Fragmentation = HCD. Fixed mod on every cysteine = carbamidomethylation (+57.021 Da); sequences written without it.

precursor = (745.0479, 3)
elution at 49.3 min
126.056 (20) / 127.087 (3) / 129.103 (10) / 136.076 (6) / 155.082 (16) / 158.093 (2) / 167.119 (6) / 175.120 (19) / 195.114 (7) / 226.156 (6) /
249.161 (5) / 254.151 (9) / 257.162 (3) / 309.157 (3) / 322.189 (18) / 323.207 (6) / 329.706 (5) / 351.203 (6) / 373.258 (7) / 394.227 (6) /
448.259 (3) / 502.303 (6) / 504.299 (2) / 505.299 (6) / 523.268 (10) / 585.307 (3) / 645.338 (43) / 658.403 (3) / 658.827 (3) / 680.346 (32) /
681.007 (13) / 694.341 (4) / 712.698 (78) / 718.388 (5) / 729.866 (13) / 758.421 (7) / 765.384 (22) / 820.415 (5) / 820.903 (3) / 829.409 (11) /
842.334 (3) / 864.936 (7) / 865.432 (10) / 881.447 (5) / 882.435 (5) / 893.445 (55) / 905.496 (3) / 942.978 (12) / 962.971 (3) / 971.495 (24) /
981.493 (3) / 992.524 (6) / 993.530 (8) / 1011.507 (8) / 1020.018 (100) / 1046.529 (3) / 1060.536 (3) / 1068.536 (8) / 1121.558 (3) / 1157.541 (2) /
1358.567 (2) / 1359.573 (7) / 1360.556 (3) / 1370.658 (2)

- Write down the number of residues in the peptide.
  A total of 22 residues.

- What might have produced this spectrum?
  PPPGVGAQAAAAAEEEEREVVR
P(correct): 0.99
Runners-up: none

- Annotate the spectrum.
  175.120 y1; 373.258 y3; 502.303 y4; 658.403 y5; 329.706 y5^2; 394.227 y6^2; 523.268 y8^2; 658.827 y11^2; 694.341 y12^2; 729.866 y13^2; 765.384 y14^2; 829.409 y15^2; 864.936 y16^2; 893.445 y17^2; 942.978 y18^2; 971.495 y19^2; 1020.018 y20^2; 680.346 y20^3; 1068.536 y21^2; 712.698 y21^3; 195.114 b2; 448.259 b5; 158.093 y1-NH3; 257.162 y2-NH3; 1157.541 y9-NH3; 1370.658 y12-NH3; 820.415 y15-H2O^2; 820.903 y15-NH3^2; 962.971 y19-NH3^2; 1011.507 y20-NH3^2; 167.119 a2; 127.087 internal PG-CO; 155.082 internal PG; 254.151 internal PGV; 351.203 internal PPGV; 865.432 y16^2 iso1